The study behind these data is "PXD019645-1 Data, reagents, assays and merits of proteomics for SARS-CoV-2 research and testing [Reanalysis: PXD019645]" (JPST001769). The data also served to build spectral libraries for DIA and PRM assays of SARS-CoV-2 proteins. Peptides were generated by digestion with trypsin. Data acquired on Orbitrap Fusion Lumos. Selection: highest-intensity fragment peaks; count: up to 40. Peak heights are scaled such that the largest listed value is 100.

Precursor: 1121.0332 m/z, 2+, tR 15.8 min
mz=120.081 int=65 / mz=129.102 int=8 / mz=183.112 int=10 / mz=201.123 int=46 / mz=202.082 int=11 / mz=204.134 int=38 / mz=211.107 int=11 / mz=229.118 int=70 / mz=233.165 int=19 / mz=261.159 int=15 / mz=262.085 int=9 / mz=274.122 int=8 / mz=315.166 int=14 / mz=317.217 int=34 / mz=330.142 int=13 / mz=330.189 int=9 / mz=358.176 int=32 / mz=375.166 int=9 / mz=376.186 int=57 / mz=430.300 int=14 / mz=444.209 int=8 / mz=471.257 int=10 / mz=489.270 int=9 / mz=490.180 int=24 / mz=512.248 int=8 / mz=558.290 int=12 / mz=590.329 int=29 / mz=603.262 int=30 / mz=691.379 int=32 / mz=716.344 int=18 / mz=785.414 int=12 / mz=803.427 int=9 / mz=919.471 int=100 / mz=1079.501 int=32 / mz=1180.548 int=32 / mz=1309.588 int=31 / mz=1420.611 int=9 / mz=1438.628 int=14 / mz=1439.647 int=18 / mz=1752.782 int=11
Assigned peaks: y2+ at 204.134; y3+ at 317.217; y4+ at 430.300; y5+ at 590.329; y6+ at 691.379; y8+ at 919.471; y9+ at 1079.501; y10+ at 1180.548; y11+ at 1309.588; y12+ at 1438.628; y15+ at 1752.782; b2+ at 229.118; b3+ at 376.186; b4+ at 489.270; b7+ at 803.427; y1-H2O+ at 129.102; y12-H2O+ at 1420.611; b2-H2O+ at 211.107; b3-H2O+ at 358.176; b4-H2O+ at 471.257; b5-H2O+ at 558.290; b7-H2O+ at 785.414; a2+ at 201.123; internal SN at 202.082; internal FL-CO at 233.165; internal FL at 261.159; internal TC[Carbamidomethyl] at 262.085; internal C[Carbamidomethyl]I at 274.122; internal LSN at 315.166; internal TC[Carbamidomethyl]I at 375.166; internal SNLE at 444.209; internal TC[Carbamidomethyl]PM at 490.180; internal PMTC[Carbamidomethyl]I at 603.262; internal PMTC[Carbamidomethyl]IL at 716.344; Imm-F at 120.081
Match: EVFLSNLEETC[Carbamidomethyl]PMTC[Carbamidomethyl]ILGK
Match confidence: 99%
Chemical formula: C96H157N23O32S3; Error: -0.4 ppm; Bond coverage: 13 of 18; Measured neutral mass: 2240.052 Da; Order not shown by the fragments: E1-V2, S5-L7, P12-M13, G18-K19